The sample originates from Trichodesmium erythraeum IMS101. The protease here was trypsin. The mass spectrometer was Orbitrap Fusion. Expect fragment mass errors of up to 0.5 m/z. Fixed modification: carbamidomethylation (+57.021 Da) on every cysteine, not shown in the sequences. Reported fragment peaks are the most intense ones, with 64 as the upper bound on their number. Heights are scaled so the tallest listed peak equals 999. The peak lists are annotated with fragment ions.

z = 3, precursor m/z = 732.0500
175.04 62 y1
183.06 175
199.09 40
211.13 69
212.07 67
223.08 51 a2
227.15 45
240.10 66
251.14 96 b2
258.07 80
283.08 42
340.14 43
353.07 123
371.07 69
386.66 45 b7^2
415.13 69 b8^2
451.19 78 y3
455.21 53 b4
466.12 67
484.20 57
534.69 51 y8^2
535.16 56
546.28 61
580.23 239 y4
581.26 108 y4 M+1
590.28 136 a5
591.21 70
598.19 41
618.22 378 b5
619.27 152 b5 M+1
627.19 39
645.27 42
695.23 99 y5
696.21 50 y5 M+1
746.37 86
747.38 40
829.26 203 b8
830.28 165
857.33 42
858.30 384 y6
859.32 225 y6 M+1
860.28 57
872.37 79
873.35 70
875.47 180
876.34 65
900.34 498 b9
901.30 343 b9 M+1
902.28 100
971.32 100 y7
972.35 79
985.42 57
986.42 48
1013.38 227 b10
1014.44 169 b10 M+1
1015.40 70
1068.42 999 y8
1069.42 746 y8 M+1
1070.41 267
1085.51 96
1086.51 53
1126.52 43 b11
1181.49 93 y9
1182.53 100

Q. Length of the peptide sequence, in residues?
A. The peptide has 19 residues.

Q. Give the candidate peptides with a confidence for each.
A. HIFGYPGGAILPIYDELYR, probability 99%